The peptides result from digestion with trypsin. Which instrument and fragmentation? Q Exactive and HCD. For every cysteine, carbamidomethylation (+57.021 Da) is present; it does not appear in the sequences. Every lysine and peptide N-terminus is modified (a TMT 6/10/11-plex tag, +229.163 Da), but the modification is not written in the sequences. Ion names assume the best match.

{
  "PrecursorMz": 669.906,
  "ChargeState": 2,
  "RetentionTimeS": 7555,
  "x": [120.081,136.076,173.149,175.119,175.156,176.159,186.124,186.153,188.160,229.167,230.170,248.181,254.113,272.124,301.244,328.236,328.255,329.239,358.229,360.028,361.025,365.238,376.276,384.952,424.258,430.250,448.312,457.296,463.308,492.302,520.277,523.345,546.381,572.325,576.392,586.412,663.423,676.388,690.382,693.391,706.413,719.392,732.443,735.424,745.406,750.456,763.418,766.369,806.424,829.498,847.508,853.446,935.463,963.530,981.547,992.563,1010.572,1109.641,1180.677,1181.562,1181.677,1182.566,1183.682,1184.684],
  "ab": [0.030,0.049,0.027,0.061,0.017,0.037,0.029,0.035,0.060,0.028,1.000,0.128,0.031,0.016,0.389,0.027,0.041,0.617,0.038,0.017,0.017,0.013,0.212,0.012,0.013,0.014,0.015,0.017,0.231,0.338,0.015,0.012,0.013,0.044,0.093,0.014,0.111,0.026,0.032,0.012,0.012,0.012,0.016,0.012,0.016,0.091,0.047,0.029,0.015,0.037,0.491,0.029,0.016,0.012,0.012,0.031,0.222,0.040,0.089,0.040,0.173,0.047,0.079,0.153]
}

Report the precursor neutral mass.
Neutral mass = 2 × (m/z − 1.00728) = 1337.797 Da.

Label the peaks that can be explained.
230.170 tag ion | 329.239 b1 | 847.508 y6 | 301.244 a1 | 492.302 b2 | 463.308 y2 | 1010.572 y7 | 376.276 y1 | 663.423 y4 | 576.392 y3 | 750.456 y5 | 136.076 immonium Y | 763.418 b5 | 829.498 y6-H2O | 254.113 internal PSS-H2O | 992.563 y7-H2O | 676.388 b4 | 745.406 b5-H2O | 272.124 internal PSS | 732.443 y5-H2O | 424.258 y6^2+ | 735.424 a5 | 963.530 b7

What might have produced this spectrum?
VYPSSLSK [almost certain, 99%]

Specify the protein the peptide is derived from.
Cullin-associated NEDD8-dissociated protein 1 (CAND1, Q86VP6), residues 722 to 729.

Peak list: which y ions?
y1, y2, y3, y4, y5, y6 and y7.

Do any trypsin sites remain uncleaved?
There are none.

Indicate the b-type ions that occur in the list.
b1, b2, b4, b5 and b7.